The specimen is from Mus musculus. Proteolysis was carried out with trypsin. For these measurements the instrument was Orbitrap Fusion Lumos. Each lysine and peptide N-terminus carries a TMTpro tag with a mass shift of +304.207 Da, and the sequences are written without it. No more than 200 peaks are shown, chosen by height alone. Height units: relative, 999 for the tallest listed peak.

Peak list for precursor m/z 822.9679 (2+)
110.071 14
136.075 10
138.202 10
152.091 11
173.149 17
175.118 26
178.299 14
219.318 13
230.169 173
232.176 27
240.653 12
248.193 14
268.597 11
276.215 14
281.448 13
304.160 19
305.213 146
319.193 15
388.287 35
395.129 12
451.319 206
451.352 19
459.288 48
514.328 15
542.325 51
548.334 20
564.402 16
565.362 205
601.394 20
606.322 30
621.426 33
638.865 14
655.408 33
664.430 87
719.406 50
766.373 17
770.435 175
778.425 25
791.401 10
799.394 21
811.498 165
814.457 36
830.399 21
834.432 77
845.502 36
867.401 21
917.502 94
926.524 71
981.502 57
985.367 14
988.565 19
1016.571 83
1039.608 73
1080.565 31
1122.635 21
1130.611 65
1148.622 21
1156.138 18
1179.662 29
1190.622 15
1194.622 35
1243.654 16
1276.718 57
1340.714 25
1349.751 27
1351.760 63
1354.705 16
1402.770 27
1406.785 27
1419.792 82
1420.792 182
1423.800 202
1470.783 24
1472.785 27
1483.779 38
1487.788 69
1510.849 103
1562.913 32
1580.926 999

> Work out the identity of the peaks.
451.32 → y1 +K
565.36 → y2 +N
664.43 → y3 +V
811.50 → y4 +F
926.52 → y5 +D
1039.61 → y6 +L
1243.65 → y8 +GM(ox)
459.29 → b2 +PG
606.32 → b3 +M(ox)
719.41 → b4 +L
834.43 → b5 +D
981.50 → b6 +F
1080.57 → b7 +V
1194.62 → b8 +N
548.33 → y2-17
1179.66 → y8-64
542.33 → b3-64
655.41 → b4-64
770.44 → b5-64
917.50 → b6-64
1016.57 → b7-64
1130.61 → b8-64
814.46 → precursor-17^2+
305.21 → cleaved tag

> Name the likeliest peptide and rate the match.
PGM(ox)LDFVNK, probability 95%

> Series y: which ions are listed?
y1, y2, y3, y4, y5, y6 and y8.

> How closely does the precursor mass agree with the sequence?
m/z (calc) = 822.9674; error = +0.6 ppm.

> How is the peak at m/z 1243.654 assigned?
The peak at m/z 1243.654 belongs to y8, i.e. the last 8 residues (GMLDFVNK), charge 1+.